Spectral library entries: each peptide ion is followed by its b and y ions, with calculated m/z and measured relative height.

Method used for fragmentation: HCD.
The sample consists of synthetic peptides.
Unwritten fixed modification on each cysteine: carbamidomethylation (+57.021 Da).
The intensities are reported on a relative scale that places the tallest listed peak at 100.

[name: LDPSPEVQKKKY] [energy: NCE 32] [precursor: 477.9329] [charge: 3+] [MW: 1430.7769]
#peak_mz, Int., ion
182.081, 2, y1
229.118, 21, b2
310.176, 9, y2
326.171, 3, b3
397.250, 2, y6(2+)
413.203, 1, b4
438.271, 4, y3
461.771, 3, y7(2+)
510.298, 100, y8(2+)
553.814, 40, y9(2+)
566.366, 4, y4
602.340, 57, y10(2+)
659.854, 6, y11(2+)
694.425, 4, y5
793.493, 8, y6
922.536, 5, y7
1019.588, 24, y8
1106.620, 5, y9

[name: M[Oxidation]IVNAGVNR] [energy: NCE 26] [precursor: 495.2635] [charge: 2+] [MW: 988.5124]
#peak_mz, Int., ion
175.119, 2, y1
261.127, 37, b2
289.162, 5, y2
360.195, 30, b3
365.204, 1, y7(2+)
388.230, 3, y3
445.252, 24, y4
474.238, 3, b4
516.289, 21, y5
545.275, 5, b5
602.297, 1, b6
630.332, 73, y6
701.365, 1, b7
729.400, 100, y7
842.484, 7, y8

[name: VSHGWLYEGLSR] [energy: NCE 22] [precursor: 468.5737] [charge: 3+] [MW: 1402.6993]
#peak_mz, Int., ion
175.119, 5, y1
187.108, 1, b2
188.121, 2, y3(2+)
216.632, 2, y4(2+)
262.151, 16, y2
281.153, 3, y5(2+)
284.137, 1, b5(2+)
324.167, 1, b3
340.679, 5, b6(2+)
362.685, 18, y6(2+)
375.235, 8, y3
381.188, 1, b4
419.227, 1, y7(2+)
422.211, 11, b7(2+)
432.257, 100, y4
486.732, 11, b8(2+)
512.267, 1, y8(2+)
515.243, 3, b9(2+)
561.299, 74, y5
567.267, 9, b5
571.785, 1, b10(2+)
609.307, 1, y10(2+)
615.301, 1, b11(2+)
652.823, 1, y11(2+)
680.352, 39, b6
724.362, 16, y6
837.446, 1, y7
843.415, 12, b7
972.457, 1, b8
1029.479, 2, b9
1080.547, 1, y9

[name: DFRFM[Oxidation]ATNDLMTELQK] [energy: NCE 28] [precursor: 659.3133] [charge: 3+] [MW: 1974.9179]
#peak_mz, Int., ion
147.113, 32, y1
263.103, 7, b2
275.171, 12, y2
309.676, 3, y5(2+)
357.157, 10, b5(2+)
375.197, 8, y6(2+)
388.255, 12, y3
392.676, 9, b6(2+)
419.204, 8, b3
431.739, 3, y7(2+)
443.200, 13, b7(2+)
500.221, 5, b8(2+)
517.298, 13, y4
557.735, 38, b9(2+)
566.272, 4, b4
614.277, 8, b10(2+)
618.346, 85, y5
713.308, 18, b5
749.386, 100, y6
784.345, 18, b6
857.419, 7, y14(2+)
862.470, 28, y7
885.392, 13, b7
977.497, 15, y8
999.435, 6, b8
1091.540, 15, y9
1114.462, 33, b9
1227.546, 8, b10

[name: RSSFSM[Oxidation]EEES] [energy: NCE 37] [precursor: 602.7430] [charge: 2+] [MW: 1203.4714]
#peak_mz, Int., ion
106.050, 33, y1
235.092, 10, y2
244.140, 8, b2
331.172, 12, b3
356.658, 3, b6(2+)
421.179, 10, b7(2+)
478.241, 74, b4
565.273, 77, b5
712.308, 100, b6
841.351, 94, b7
970.393, 64, b8
1099.436, 3, b9

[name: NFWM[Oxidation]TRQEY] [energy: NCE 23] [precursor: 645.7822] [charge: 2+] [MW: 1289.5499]
#peak_mz, Int., ion
182.081, 14, y1
262.119, 38, b2
311.124, 4, y2
439.182, 4, y3
448.198, 23, b3
490.724, 5, b7(2+)
515.227, 43, y7(2+)
555.245, 41, b8(2+)
588.761, 20, y8(2+)
595.283, 8, y4
696.331, 31, y5
843.367, 48, y6
852.382, 11, b6
980.441, 14, b7
1029.446, 100, y7
1109.483, 8, b8
1176.514, 2, y8

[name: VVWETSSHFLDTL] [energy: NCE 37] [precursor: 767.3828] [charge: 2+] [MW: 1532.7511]
#peak_mz, Int., ion
132.102, 40, y1
199.144, 100, b2
233.150, 88, y2
385.223, 27, b3
745.388, 38, y6
832.420, 16, y7
919.452, 15, y8
926.437, 23, b8
1020.500, 42, y9
1073.505, 30, b9
1149.542, 28, y10
1301.616, 14, b11
1335.622, 35, y11

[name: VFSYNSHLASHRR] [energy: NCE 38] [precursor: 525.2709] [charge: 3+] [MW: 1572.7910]
#peak_mz, Int., ion
175.119, 29, y1
247.144, 11, b2
331.220, 1, y2
334.176, 2, b3
370.220, 2, y6(2+)
438.749, 8, y7(2+)
468.279, 1, y3
482.265, 11, y8(2+)
539.287, 20, y9(2+)
555.311, 2, y4
620.818, 20, y10(2+)
626.348, 6, y5
664.334, 100, y11(2+)
737.869, 39, y12(2+)
739.432, 3, y6
876.491, 2, y7
963.523, 1, y8

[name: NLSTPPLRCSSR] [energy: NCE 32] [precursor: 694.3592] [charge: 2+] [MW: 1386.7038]
#peak_mz, Int., ion
175.119, 77, y1
228.134, 100, b2
315.166, 23, b3
486.756, 91, y8(2+)
580.796, 38, y10(2+)
637.338, 24, y11(2+)
972.504, 43, y8
1160.584, 25, y10

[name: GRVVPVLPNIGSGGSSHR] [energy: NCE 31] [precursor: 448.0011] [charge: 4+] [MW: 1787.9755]
#peak_mz, Int., ion
156.593, 1, y2(2+)
175.119, 11, y1
200.109, 1, y3(2+)
206.637, 1, b4(2+)
214.130, 2, b2
243.625, 5, y4(2+)
255.163, 30, b5(2+)
272.135, 3, y5(2+)
300.646, 5, y6(2+)
304.698, 2, b6(2+)
312.178, 4, y2
313.198, 2, b3
344.162, 5, y7(2+)
356.844, 27, y11(3+)
361.240, 4, b7(2+)
372.673, 9, y8(2+)
394.539, 1, y12(3+)
399.210, 8, y3
412.267, 18, b4
429.215, 6, y9(2+)
486.236, 11, y10(2+)
486.242, 11, y4
509.319, 3, b5
534.763, 42, y11(2+)
543.263, 9, y5
591.305, 4, y12(2+)
600.285, 19, y6
608.388, 100, b6
687.317, 18, y7
721.472, 36, b7
744.338, 66, y8
857.422, 22, y9
932.568, 1, b9
971.465, 11, y10

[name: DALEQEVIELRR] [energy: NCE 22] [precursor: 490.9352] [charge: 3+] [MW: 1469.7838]
#peak_mz, Int., ion
175.119, 1, y1
187.071, 21, b2
222.656, 1, y3(2+)
287.177, 1, y4(2+)
300.155, 8, b3
343.719, 1, y5(2+)
393.253, 2, y6(2+)
429.198, 2, b4
457.775, 6, y7(2+)
521.804, 32, y8(2+)
586.325, 94, y9(2+)
642.867, 100, y10(2+)
678.386, 2, y11(2+)